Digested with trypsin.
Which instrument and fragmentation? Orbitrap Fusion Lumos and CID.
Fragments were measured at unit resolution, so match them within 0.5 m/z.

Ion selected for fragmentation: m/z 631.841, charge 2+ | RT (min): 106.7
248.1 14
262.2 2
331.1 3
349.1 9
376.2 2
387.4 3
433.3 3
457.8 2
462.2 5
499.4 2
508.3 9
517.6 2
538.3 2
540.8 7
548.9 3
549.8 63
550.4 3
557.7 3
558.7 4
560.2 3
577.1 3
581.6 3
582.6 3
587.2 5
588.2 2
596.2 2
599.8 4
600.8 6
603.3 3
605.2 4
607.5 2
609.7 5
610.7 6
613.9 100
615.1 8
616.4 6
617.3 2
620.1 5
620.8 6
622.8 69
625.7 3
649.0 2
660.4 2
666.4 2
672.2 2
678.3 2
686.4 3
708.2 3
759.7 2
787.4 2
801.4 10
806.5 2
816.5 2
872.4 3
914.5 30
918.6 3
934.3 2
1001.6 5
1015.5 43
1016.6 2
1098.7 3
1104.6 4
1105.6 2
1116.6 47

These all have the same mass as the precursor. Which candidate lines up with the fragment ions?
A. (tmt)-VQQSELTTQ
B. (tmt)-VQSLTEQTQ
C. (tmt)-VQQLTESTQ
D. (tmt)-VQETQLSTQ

Answer: A
Ion matches (b and y): 12 for A, 7 for B, 7 for C and 6 for D.

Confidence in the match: 0.99
Fragment annotation: 248.1 is y(2), 349.1 is y(3), 462.2 is y(4), 678.3 is y(6), 806.5 is y(7), 801.4 is b(5), 914.5 is b(6), 1015.5 is b(7), 1116.6 is b(8), 331.1 is y(3)-H2O, 1098.7 is b(8)-H2O, 622.8 is p-H2O++, 1016.6 is b(7) iso1